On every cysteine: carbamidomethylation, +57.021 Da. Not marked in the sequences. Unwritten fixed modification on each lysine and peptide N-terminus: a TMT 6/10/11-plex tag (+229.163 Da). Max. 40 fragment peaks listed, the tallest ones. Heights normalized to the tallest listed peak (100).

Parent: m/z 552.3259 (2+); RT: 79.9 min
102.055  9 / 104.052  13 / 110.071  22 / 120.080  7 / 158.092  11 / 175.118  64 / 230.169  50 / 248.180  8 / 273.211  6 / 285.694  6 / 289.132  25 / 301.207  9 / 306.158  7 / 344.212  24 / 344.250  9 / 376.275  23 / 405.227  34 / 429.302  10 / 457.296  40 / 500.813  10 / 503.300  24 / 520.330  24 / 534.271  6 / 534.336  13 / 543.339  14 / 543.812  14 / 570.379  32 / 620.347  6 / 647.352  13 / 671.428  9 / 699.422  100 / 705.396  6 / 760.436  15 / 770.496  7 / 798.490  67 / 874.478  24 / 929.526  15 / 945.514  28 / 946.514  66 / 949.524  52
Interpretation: NLIEVMR
Assignment confidence: high
Modifications: only the fixed ones
Formula: C45[13C]4H87N12[15N]O13S
Calculated mass: 1102.6372 Da
Precursor mass error: +0.1 ppm
Matched intensity: 61%
Protein: POTRA domain-containing protein (SAMM50, A0ABI7YEQ9)
Residues: 75-81
Species: Felis catus
Stretches of unproven order: none
Annotation: 102.055 = imm. E | 104.052 = imm. M | 158.092 = y1-NH3 | 175.118 = y1 | 230.169 = intact tag | 289.132 = y2-NH3 | 306.158 = y2 | 344.212 = b1 | 405.227 = y3 | 429.302 = a2 | 457.296 = b2 | 534.271 = y4 | 543.812 = precursor-NH3²⁺ | 570.379 = b3 | 647.352 = y5 | 671.428 = a4 | 699.422 = b4 | 760.436 = y6 | 770.496 = a5 | 798.490 = b5 | 929.526 = b6

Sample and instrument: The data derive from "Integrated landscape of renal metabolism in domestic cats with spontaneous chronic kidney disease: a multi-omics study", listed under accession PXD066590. Sampled organism(s): Felis catus. Sample conditions: material: kidney cortex. The peptides come from proteins digested with trypsin. MS used: Orbitrap Fusion Lumos.